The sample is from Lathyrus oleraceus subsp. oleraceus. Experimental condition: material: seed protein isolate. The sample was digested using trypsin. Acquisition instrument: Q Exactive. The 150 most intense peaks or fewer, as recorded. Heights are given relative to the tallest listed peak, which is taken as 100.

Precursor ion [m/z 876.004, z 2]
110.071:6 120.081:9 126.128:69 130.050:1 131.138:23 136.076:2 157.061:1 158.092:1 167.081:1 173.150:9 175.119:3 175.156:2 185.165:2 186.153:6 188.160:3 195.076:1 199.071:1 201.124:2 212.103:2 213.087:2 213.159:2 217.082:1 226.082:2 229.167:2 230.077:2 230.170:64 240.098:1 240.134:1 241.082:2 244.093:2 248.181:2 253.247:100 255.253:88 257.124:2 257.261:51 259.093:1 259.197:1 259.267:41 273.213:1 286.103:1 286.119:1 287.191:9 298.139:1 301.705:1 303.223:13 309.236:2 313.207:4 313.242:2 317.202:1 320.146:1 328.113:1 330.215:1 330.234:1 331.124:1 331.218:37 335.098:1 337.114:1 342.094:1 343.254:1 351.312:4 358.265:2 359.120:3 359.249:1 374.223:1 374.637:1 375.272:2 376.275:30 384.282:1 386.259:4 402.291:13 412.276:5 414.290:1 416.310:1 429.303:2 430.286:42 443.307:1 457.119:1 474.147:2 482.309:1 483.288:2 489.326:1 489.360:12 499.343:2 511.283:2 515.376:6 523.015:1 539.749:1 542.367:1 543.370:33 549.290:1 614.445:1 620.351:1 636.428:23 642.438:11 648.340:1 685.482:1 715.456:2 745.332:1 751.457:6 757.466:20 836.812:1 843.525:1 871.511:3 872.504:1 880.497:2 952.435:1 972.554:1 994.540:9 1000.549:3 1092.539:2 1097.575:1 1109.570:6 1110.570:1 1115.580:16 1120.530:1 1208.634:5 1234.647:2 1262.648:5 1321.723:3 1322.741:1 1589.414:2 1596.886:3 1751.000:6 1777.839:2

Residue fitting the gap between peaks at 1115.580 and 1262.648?
They sit 147.068 apart, and that matches phenylalanine (F) (residue mass 147.068).

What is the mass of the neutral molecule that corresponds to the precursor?
Using (m/z − 1.00728) × 2, the mass is 1749.993 Da.

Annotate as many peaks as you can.
376.28 is y1, 489.36 is y2, 636.43 is y3, 751.46 is y4, 880.50 is y5, 994.54 is y6, 1109.57 is y7, 1208.63 is y8, 1321.72 is y9, 331.22 is b1, 430.29 is b2, 543.37 is b3, 642.44 is b4, 757.47 is b5, 871.51 is b6, 1000.55 is b7, 1115.58 is b8, 1262.65 is b9, 358.27 is y1-18, 359.25 is y1-17, 1092.54 is y7-17, 412.28 is b2-18, 1097.58 is b8-18, 303.22 is a1, 402.29 is a2, 515.38 is a3, 614.45 is a4, 972.55 is a7, 1234.65 is a9, 1751.00 is parent, 359.12 is int DNE, 474.15 is int DNED, 120.08 is immonium F, 230.17 is intact tag, 126.13 is reporter ion, 131.14 is reporter ion, 1110.57 is y7 13C

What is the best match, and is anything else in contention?
- [+229.1629]-TVLVDNEDFLK[+229.1629] 0.99

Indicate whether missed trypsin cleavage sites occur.
None were missed.

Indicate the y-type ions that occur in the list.
y1, y2, y3, y4, y5, y6, y7, y8 and y9.

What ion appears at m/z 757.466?
Ion: b5. m/z: 757.466. Corresponds to the first 5 residues (TVLVD), charge 1+.

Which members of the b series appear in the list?
b1, b2, b3, b4, b5, b6, b7, b8 and b9.